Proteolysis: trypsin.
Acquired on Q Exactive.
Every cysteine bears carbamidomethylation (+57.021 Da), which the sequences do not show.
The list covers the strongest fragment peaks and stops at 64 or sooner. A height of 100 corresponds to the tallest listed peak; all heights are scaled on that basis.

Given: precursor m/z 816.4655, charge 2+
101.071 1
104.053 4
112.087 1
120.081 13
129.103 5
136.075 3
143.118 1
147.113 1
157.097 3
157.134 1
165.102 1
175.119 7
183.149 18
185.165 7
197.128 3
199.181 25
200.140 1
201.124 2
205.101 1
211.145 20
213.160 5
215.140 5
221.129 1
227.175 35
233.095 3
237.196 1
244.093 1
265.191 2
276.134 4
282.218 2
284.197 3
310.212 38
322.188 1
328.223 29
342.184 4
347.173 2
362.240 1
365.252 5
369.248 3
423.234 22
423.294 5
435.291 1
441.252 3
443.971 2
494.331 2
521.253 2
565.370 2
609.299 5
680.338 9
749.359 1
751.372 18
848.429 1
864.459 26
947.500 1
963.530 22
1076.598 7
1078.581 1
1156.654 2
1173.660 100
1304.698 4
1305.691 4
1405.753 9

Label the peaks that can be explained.
Imm-M (104.053), Imm-R-NH3 (112.087), Imm-F (120.081), y1 (175.119), int. PI-CO (183.149), int. IV-CO (185.165), int. LT-H2O (197.128), a2 (199.181), int. TM-CO (205.101), int. PI (211.145), int. IV (213.160), int. LT (215.140), b2 (227.175), int. TM (233.095), int. VLA (284.197), b3-H2O (310.212), y2 (322.188), b3 (328.223), int. MPI (342.184), y3 (423.234), int. PIVL (423.294), b4-H2O (441.252), int. PIVLA (494.331), int. PIVLAA (565.370), y5 (609.299), y6 (680.338), y7 (751.372), y8 (864.459), y9 (963.530), y10 (1076.598), y11 (1173.660), y12 (1304.698), y12 isotope (1305.691), y13 (1405.753)

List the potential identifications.
ILTMPIVLAAADTFR
Reliability: confident, 99%

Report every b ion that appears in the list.
b2 and b3.